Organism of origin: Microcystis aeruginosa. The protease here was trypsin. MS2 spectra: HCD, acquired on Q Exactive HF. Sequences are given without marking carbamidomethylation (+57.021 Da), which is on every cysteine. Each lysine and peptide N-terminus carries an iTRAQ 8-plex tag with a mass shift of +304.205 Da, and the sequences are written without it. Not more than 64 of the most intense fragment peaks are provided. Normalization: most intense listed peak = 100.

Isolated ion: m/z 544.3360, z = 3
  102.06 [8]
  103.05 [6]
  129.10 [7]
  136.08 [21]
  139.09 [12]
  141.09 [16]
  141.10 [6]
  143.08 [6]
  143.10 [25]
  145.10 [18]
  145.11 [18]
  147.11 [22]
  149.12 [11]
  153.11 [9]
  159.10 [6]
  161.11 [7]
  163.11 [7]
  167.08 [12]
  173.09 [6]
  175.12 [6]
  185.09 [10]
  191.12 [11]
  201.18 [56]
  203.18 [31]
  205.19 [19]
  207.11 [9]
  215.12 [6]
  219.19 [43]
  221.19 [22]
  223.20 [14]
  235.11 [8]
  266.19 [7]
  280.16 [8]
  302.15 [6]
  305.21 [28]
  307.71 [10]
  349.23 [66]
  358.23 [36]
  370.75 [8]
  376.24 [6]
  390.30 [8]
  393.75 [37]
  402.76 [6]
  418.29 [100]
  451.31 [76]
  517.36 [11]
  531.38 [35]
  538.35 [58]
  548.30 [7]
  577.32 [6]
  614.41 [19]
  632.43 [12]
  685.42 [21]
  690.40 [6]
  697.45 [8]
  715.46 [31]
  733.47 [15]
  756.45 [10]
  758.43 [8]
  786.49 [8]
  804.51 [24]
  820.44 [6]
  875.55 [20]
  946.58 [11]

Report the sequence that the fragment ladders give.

For the precursor at m/z 544.3360 in charge state 3+, the neutral mass is 1629.986 Da.

Starting from water plus a proton (19.018), the y series reads from the C-terminus:
y1 451.31: +432.29 = K(+304.21)
y2 538.35: +87.04 = S
y3 685.42: +147.07 = F
y4 756.45: +71.03 = A
From the last y ion up to MH+: 874.54 = residues not identified by this step

Reading the b ions from the N-terminus, with a proton (1.007) as the start:
b1 418.29: +417.28 = L/I with the terminal +304.21
b2 531.38: +113.09 = L/I
b3 632.43: +101.05 = T
b4 733.47: +101.04 = T
b5 804.51: +71.04 = A
b6 875.55: +71.04 = A
b7 946.58: +71.03 = A
(MH+ - H2O) less the final b ion: 666.40 = residues not identified by this step

With a calculated mass of 1629.992 Da, LLTTAAAFSK is the matched peptide. The steps do not tell L from I, so the letters chosen there are not shown by the ladders.

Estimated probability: 99%
Identified fragments:
- 451.31: y1
- 538.35: y2
- 685.42: y3
- 756.45: y4
- 418.29: b1
- 531.38: b2
- 632.43: b3
- 733.47: b4
- 804.51: b5
- 875.55: b6
- 946.58: b7
- 614.41: b3-18
- 715.46: b4-18
- 786.49: b5-18
- 390.30: a1
- 305.21: intact tag